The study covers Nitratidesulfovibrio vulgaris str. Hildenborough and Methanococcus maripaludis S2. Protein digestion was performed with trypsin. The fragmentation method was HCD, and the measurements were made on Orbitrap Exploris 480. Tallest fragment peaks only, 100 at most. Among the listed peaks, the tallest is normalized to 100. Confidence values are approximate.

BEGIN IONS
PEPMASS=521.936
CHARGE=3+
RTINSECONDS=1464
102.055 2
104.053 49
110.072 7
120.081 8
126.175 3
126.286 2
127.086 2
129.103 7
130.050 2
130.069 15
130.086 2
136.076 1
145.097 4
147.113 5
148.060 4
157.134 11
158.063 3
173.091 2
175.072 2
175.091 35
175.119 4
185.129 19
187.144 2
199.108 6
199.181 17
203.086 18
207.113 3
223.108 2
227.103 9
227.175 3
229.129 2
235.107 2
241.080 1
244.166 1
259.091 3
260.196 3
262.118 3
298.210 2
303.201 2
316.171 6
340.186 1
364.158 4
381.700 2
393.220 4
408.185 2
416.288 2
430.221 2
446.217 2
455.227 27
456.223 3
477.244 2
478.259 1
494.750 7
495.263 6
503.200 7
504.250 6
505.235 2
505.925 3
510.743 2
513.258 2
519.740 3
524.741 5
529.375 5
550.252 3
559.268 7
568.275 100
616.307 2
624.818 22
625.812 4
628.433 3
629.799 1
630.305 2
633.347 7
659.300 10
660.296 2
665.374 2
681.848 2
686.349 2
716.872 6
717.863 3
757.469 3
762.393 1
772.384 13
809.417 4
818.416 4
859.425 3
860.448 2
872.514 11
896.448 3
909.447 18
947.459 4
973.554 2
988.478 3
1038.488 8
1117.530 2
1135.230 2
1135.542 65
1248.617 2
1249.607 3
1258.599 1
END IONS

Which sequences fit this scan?
MAIIPEHLRPEEE - 99%

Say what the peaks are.
Imm-E = 102.055, Imm-M = 104.053, Imm-H = 110.072, y1-H2O = 130.050, y1 = 148.060, int AI-CO = 157.134, a2 = 175.091, int AI = 185.129, int PE-CO = 199.108, int II-CO = 199.181, b2 = 203.086, int PE = 227.103, int II = 227.175, y2-H2O = 259.091, b3 = 316.171, int IPE = 340.186, y7-H2O²⁺ = 446.217, y7²⁺ = 455.227, int IPEH = 477.244, y4 = 503.200, y8-H2O²⁺ = 510.743, y8²⁺ = 519.740, y9-H2O²⁺ = 559.268, y9²⁺ = 568.275, y10-NH3²⁺ = 616.307, y10²⁺ = 624.818, int PEHLR = 633.347, y5 = 659.300, y12²⁺ = 716.872, y6 = 772.384, y7 = 909.447, y8 = 1038.488, y9-H2O = 1117.530, y9 = 1135.542, y10 = 1248.617
Another precursor seems to contribute: ATDEVLLGVK (2+), giving y1 = 147.113, b2 = 173.091, y3 = 303.201, y4 = 416.288, y5 = 529.375, y8 = 872.514, y9 = 973.554